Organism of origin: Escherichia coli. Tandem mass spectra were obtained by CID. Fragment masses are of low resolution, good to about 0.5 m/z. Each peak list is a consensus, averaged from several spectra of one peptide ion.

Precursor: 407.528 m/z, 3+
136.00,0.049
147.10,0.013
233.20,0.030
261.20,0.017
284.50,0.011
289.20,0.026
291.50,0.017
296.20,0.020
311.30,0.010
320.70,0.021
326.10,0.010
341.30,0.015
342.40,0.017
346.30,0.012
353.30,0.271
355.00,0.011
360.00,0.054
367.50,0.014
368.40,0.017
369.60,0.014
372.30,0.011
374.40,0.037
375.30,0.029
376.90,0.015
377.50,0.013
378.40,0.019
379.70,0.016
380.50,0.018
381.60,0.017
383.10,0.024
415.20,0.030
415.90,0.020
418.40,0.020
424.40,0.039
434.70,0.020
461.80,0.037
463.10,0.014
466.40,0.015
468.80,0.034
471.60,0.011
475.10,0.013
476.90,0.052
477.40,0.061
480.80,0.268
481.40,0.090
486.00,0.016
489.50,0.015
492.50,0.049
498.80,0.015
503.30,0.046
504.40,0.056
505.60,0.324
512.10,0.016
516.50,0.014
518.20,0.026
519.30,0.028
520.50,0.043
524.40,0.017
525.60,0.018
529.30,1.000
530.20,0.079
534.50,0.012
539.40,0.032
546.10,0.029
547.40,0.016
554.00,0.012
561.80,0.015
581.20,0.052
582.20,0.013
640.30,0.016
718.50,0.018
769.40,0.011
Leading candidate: YPIEHYENR
Estimated confidence: 99%
Mods: none; Monoisotopic mass: 1219.5622 Da; Bond coverage: 6 of 8; Species: Escherichia coli
Interpreted peaks: 529.30 y8++ | 353.30 y8+++ | 480.80 y7++ | 360.00 y5++ | 581.20 y4 | 503.30 b4 | 424.40 y6++ | 374.40 b3 | 233.20 a2 | 289.20 y2 | 320.70 b5++ | 582.20 y4 iso1